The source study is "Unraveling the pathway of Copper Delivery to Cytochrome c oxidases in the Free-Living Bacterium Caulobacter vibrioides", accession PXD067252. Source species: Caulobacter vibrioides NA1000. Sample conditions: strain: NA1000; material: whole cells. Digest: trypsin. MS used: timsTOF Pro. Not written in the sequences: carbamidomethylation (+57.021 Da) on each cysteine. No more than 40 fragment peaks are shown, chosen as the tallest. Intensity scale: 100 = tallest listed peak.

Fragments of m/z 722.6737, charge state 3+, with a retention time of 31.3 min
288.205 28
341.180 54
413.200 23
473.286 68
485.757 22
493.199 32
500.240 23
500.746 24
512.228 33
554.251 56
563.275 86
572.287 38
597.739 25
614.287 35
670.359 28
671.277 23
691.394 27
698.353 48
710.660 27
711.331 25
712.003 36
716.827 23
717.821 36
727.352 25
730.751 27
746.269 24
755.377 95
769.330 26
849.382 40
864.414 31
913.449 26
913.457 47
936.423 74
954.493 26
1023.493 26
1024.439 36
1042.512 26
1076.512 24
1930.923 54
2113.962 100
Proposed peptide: KPDPLM(ox)GWTTSSDM(ox)NGQIR [99%]
Mods: oxidation on M6 and oxidation on M14; Calculated monoisotopic mass: 2164.9881 Da; Precursor error: +5.1 ppm; Intensity explained: 46%; Cleavages seen: 10 of 18; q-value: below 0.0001; Precursor neutral mass: 2164.999 Da
Labelled peaks: 288.205 = y(2)+, 341.180 = b(3)+, 473.286 = y(4)+, 512.228 = y(9)++, 554.251 = y(10)-NH3++, 563.275 = b(10)-H2O++, 572.287 = b(10)++, 670.359 = a(6)+, 698.353 = b(6)+, 716.827 = b(13)++, 755.377 = b(7)+, 849.382 = y(7)+, 936.423 = y(8)+, 1042.512 = b(9)+